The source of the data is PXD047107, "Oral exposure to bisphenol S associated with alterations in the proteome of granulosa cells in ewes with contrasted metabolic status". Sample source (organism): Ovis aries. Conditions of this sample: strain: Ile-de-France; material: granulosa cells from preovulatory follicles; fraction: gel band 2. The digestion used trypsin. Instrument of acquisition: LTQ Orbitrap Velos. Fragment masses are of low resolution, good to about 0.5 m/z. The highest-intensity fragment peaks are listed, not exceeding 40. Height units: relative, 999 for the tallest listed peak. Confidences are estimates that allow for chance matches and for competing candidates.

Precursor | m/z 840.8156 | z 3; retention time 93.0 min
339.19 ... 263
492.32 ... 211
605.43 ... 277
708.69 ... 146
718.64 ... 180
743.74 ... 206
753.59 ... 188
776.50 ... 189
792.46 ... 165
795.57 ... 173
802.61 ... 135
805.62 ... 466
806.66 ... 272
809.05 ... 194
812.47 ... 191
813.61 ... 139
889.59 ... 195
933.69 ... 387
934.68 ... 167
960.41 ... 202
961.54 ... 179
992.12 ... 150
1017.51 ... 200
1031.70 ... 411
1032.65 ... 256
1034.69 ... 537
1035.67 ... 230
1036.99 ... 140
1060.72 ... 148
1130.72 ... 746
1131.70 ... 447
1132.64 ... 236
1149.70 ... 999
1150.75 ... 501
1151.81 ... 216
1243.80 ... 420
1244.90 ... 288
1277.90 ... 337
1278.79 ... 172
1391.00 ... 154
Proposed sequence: FDRPFLIAAVLKDTQSIIFLGR
Confidence: 0.99
PTMs: none; Formula: C119H190N30O30; Calculated monoisotopic mass: 2519.4264 Da; Mass error: -0.6 ppm; Neutral mass: 2519.425 Da; Order not fixed by the main ion series: F1-D2, R3-L6, F19-R22
Peak assignments:
m/z 492.32: y4
m/z 605.43: y5
m/z 718.64: y6
m/z 805.62: y7
m/z 933.69: y8
m/z 1034.69: y9
m/z 1149.70: y10
m/z 1277.90: y11
m/z 1391.00: y12
m/z 753.59: y20+++
m/z 776.50: b6
m/z 889.59: b7
m/z 1031.70: b9
m/z 1130.72: b10
m/z 1243.80: b11
m/z 806.66: y7 isotope
m/z 934.68: y8 isotope
m/z 1032.65: b9 isotope
m/z 1035.67: y9 isotope
m/z 1131.70: b10 isotope
m/z 1150.75: y10 isotope
m/z 1244.90: b11 isotope
m/z 1278.79: y11 isotope